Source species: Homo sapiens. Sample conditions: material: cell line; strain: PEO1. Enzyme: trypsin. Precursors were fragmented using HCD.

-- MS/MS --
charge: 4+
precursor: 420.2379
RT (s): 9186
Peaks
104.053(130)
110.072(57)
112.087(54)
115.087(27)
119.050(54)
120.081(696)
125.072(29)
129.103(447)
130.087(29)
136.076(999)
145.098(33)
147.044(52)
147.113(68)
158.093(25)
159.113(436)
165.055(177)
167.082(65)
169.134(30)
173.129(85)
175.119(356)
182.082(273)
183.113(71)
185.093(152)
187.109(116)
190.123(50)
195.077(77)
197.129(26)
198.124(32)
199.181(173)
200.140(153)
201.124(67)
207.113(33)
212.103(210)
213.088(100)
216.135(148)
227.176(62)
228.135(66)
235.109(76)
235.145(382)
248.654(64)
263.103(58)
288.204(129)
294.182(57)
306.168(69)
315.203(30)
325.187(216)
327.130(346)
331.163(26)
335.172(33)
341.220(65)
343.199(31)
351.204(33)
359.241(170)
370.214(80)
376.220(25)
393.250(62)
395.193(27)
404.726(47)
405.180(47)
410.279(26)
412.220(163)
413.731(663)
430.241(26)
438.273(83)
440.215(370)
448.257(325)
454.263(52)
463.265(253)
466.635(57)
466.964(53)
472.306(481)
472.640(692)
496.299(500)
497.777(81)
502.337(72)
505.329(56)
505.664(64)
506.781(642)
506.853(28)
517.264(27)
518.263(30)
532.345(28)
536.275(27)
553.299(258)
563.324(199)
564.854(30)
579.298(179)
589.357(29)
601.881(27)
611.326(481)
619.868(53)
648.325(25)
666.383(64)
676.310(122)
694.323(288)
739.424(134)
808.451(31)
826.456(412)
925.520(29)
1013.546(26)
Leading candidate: DPNLLLSVSKDHALR
Reliability: 0.99
Alternatives: none close
Chemical formula: C73H124N22O23
Matched intensity: 44%
From protein: Polycomb protein EED (EED, O75530)
Residues whose order the peaks leave open: D1-P2
Fragment annotation: 110.072 imm. H, 112.087 imm. R-17, 158.093 y1-17, 175.119 y1, 185.093 a2, 195.077 b2-18, 213.088 b2, 248.654 y4^2, 288.204 y2, 306.168 y5^2, 315.203 internal-VSK, 325.187 internal-PNL, 327.130 b3, 331.163 internal-SKD, 341.220 internal-NLL, 359.241 y3, 370.214 y6^2, 404.726 y7-18^2, 412.220 a4, 413.731 y7^2, 438.273 internal-PNLL, 440.215 b4, 454.263 y8-18^2, 463.265 y8^2, 496.299 y4, 497.777 y9-18^2, 506.781 y9^2, 536.275 b5-17, 553.299 b5, 563.324 y10^2, 611.326 y5, 619.868 y11^2, 666.383 b6, 739.424 y6, 808.451 y7-18, 826.456 y7, 925.520 y8